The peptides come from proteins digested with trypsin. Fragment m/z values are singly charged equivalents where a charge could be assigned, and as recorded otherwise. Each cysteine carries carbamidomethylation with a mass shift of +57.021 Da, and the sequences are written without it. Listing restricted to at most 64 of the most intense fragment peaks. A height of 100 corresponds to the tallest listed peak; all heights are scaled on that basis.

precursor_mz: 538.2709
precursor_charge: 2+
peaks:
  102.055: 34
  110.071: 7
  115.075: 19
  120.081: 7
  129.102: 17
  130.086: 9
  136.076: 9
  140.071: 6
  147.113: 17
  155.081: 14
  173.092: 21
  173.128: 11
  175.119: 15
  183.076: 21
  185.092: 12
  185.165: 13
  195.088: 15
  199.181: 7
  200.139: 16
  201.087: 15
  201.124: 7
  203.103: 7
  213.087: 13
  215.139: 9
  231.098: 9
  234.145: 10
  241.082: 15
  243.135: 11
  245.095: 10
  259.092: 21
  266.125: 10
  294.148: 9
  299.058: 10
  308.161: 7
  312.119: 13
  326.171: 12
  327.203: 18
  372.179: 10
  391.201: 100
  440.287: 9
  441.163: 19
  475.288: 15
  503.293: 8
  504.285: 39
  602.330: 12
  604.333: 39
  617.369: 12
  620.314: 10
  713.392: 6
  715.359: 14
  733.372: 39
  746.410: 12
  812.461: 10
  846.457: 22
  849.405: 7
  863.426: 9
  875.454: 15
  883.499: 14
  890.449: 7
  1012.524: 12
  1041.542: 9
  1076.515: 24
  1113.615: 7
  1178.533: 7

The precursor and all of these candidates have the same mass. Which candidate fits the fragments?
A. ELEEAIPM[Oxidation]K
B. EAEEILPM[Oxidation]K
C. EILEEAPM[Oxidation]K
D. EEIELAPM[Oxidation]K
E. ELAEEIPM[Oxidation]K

B - EAEEILPM[Oxidation]K.

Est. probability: 0.99
Identified fragments: {"391.201": "y3", "504.285": "y4", "102.055": "a1", "173.092": "a2", "183.076": "b2-18", "441.163": "b4-18", "327.203": "y3-64", "129.102": "y1-18", "147.113": "y1", "875.454": "y7", "201.087": "b2", "312.119": "b3-18", "746.410": "y6", "617.369": "y5", "372.179": "internal EEI", "440.287": "y4-64", "294.148": "y2", "130.086": "y1-17"}